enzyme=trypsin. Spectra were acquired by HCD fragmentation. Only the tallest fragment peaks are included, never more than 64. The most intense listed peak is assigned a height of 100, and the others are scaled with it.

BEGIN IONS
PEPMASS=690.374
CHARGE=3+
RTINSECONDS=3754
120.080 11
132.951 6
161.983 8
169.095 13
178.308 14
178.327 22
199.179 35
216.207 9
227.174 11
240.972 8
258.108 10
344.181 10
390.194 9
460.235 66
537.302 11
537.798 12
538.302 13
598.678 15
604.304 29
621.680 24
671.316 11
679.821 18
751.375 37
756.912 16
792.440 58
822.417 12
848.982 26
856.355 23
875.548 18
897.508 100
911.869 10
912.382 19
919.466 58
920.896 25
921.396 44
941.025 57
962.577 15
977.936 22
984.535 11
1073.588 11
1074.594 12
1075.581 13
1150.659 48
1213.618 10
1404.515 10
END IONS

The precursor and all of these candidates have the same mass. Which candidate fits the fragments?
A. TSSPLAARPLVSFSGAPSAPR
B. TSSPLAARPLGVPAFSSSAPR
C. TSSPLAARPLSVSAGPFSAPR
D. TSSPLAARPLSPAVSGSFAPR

Option B: TSSPLAARPLGVPAFSSSAPR.

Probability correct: 99%
Ions assigned: 120.080: immonium F, 258.108: b3-H2O, 460.235: y9^2+, 598.678: y18^3+, 604.304: y6, 751.375: y7, 756.912: y15^2+, 792.440: y16^2+, 822.417: y8, 848.982: y17^2+, 897.508: y18^2+, 919.466: y9, 941.025: y19^2+, 984.535: y20^2+, 1150.659: b12